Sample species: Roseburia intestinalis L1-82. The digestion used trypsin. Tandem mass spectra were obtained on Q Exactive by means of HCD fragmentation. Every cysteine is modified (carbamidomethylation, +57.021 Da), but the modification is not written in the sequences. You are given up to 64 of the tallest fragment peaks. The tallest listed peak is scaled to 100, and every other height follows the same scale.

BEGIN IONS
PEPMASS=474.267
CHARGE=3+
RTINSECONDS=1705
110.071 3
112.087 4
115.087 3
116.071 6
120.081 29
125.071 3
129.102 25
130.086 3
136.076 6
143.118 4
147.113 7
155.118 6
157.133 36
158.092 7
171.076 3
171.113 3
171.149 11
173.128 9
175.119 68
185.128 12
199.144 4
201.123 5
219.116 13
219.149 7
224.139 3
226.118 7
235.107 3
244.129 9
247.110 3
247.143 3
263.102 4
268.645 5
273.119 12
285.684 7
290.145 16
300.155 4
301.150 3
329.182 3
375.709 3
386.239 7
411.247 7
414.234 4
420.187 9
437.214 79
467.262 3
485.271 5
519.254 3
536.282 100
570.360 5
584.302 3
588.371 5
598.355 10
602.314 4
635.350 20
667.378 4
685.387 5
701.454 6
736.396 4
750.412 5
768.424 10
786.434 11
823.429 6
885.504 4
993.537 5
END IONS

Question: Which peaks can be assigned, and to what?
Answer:
y1 +R 175.119
y2 +D 290.145
y3 +F 437.214
y4 +V 536.282
y4^2+ 268.645
y5 +V 635.350
y6 +T 736.396
y7 +S 823.429
y9 +GI 993.537
b2 +AL 185.128
b3 +D 300.155
b5 +KG 485.271
b6 +I 598.355
b7 +S 685.387
b8 +T 786.434
b9 +V 885.504
y1-NH3 158.092
y2-NH3 273.119
y3-NH3 420.187
y4-NH3 519.254
b5-H2O 467.262
b7-H2O 667.378
b8-H2O 768.424
a2 157.133
a6 570.360
int(GI-CO) 143.118
int(GI) 171.113
int(VV-CO) 171.149
int(IS-CO) 173.128
int(VV) 199.144
int(IS) 201.123
int(VF-CO) 219.149
int(FD-CO) 235.107
int(DK) 244.129
int(VF) 247.143
int(FD) 263.102
int(DKG) 301.150
int(KGIS) 386.239
int(LDKG) 414.234
R-NH3 immonium 112.087
F immonium 120.081

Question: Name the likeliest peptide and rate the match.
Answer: ALDKGISTVVFDR [0.99]

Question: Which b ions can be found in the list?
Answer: b2, b3, b5, b6, b7, b8 and b9.